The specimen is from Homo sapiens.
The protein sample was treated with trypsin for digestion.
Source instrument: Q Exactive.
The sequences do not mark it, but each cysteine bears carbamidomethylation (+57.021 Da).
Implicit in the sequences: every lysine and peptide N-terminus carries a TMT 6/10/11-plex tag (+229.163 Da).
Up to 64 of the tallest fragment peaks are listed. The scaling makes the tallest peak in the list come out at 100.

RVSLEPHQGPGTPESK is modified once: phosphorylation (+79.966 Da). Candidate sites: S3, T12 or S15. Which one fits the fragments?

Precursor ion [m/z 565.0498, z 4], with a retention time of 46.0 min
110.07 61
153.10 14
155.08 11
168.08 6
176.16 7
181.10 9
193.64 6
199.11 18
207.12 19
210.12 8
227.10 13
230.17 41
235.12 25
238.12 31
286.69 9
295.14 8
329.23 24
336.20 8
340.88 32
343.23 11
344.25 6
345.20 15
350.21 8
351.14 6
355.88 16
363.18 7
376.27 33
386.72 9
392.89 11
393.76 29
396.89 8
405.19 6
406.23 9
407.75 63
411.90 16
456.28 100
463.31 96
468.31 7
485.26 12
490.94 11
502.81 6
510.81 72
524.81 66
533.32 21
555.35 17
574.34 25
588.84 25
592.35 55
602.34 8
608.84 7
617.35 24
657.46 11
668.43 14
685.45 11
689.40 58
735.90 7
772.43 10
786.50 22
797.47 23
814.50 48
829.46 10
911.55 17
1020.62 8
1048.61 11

T12 is the modified position, so the peptide reads RVSLEPHQGPGT[+79.9663]PESK. The signal assigned to y2 at 463.31, y3 at 592.35 and y4 at 689.40 is compatible with T12 and not with S15. The signal assigned to b5++ at 407.75, b6++ at 456.28 and b7++ at 524.81 is compatible with T12 and not with S3.

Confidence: firm, 99%
Matched peaks: [(376.27, "y1"), (463.31, "y2"), (592.35, "y3"), (689.40, "y4"), (345.20, "y4++"), (193.64, "b1++"), (286.69, "b3++"), (685.45, "b4"), (343.23, "b4++"), (814.50, "b5"), (407.75, "b5++"), (911.55, "b6"), (456.28, "b6++"), (1048.61, "b7"), (524.81, "b7++"), (350.21, "b7+++"), (588.84, "b8++"), (392.89, "b8+++"), (617.35, "b9++"), (411.90, "b9+++"), (574.34, "y3-H2O"), (336.20, "y4-H2O++"), (772.43, "y5-H3PO4"), (386.72, "y5-H3PO4++"), (829.46, "y6-H3PO4"), (468.31, "b2-NH3"), (555.35, "b3-NH3"), (668.43, "b4-NH3"), (797.47, "b5-NH3"), (608.84, "b9-NH3++"), (735.90, "b12-H3PO4++"), (657.46, "a4"), (786.50, "a5"), (1020.62, "a7"), (155.08, "internal GP"), (199.11, "internal EP-CO"), (207.12, "internal PH-CO"), (227.10, "internal EP"), (235.12, "internal PH"), (363.18, "internal PHQ"), (110.07, "imm H"), (230.17, "tag ion")]